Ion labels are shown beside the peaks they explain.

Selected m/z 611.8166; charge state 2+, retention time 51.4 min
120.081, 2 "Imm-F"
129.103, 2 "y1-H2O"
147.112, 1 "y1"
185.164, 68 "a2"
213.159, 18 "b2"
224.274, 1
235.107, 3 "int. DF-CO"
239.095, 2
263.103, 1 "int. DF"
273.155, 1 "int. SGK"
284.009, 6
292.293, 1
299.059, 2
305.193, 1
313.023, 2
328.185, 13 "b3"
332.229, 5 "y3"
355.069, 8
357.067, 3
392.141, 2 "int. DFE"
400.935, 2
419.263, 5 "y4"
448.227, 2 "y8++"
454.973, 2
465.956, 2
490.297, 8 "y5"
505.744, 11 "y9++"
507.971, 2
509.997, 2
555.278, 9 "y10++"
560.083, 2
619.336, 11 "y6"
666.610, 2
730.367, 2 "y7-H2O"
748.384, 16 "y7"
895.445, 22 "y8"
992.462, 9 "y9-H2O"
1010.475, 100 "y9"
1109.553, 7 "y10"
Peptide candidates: {"LVDFEEASGKK": "near certain, 99%"}
Calculated mass: 1221.6241 Da
Precursor mass error: -4.5 ppm
Cleavages seen: 9 of 10
From protein: Coiled-coil domain-containing protein 158 (CCDC158, Q5M9N0)
Position in protein: 193-203
Species: Homo sapiens
Precursor neutral mass: 1221.619 Da
Order taken from the database: G9-K10

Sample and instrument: Source species: Homo sapiens. Acquired with HCD fragmentation.